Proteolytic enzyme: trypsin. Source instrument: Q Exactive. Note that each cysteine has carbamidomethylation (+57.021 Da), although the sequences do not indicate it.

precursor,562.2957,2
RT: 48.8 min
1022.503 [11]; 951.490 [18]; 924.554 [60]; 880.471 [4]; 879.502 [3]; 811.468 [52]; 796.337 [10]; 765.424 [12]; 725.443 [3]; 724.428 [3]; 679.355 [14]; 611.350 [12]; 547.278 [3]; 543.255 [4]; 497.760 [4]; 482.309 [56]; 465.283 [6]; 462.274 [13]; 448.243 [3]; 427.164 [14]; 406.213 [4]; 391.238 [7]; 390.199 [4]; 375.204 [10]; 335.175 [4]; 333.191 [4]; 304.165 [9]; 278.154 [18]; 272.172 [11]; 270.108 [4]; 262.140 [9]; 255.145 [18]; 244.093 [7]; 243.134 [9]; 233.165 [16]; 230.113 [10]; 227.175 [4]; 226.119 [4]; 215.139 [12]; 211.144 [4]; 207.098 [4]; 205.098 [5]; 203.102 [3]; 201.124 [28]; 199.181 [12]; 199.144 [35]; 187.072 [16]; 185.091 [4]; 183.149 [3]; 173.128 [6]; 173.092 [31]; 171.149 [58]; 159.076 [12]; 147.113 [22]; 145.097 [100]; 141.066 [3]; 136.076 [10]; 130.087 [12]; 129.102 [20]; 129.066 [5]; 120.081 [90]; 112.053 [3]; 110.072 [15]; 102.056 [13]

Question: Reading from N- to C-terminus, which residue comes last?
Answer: Lysine, i.e. K.

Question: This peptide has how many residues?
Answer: Peptide length = 11 residues.

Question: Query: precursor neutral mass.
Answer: M = (m/z − 1.00728) × 2 = 1122.577 Da.

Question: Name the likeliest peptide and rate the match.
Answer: TAGEGFVALMK (confident, 99%)

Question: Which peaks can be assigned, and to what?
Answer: 145.10: a2, 120.08: immonium F, 173.09: b2, 147.11: y1, 129.10: y1-H2O, 951.49: y9, 278.15: y2, 102.06: immonium E, 462.27: y4, 130.09: y1-NH3, 375.20: int GFVA, 230.11: b3, 304.17: int GFV, 391.24: y3, 244.09: int GEG
Likely co-fragmented peptide: VVLSIEPLPR [z=2] - 199.14: b2, 272.17: y2, 482.31: y4, 611.35: y5, 811.47: y7, 924.55: y8